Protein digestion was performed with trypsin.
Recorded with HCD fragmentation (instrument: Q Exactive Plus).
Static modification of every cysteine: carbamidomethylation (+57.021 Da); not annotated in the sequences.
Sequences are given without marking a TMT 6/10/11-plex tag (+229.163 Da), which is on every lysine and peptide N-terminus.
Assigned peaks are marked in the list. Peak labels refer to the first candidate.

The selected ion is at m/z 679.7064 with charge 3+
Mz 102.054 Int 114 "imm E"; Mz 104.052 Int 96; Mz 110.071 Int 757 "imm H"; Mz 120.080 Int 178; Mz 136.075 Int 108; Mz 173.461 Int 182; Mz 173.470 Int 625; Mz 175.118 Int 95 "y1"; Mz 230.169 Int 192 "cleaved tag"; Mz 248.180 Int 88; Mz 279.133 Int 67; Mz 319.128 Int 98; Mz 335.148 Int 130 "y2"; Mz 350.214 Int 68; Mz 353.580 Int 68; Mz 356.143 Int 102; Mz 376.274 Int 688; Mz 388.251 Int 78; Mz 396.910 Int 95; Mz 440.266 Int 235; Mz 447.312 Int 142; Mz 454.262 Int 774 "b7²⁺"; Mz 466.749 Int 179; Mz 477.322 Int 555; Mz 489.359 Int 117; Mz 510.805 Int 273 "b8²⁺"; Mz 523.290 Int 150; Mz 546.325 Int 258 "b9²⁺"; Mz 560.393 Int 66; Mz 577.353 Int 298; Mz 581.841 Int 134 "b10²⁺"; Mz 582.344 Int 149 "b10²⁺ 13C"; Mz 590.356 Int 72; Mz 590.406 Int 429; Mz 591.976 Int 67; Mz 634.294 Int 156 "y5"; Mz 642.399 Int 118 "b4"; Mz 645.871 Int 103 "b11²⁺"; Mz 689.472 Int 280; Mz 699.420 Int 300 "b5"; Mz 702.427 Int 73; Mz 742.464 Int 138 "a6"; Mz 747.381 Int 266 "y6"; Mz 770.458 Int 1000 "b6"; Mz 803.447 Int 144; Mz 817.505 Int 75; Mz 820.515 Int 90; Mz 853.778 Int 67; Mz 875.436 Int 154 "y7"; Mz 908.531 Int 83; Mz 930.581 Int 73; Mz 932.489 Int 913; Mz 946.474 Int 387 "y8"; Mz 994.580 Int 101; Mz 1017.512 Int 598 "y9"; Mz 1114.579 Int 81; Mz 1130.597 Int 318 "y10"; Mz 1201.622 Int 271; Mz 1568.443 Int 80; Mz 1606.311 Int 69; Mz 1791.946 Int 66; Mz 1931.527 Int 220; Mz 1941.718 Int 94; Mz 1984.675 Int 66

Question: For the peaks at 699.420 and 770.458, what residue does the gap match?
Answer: Gap 71.038: alanine (A), residue mass 71.037.

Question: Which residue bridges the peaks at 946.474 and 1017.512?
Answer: The residue mass of alanine (A) is 71.037, which matches the gap of 71.038.

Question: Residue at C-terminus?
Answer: Arginine (R)

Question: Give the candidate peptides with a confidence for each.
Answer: {"ALVEGAHLAAQLGLECR": "99%"}

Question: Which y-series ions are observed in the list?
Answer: y1, y2, y5, y6, y7, y8, y9 and y10.

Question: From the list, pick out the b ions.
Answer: b4, b5, b6, b7, b8, b9, b10 and b11.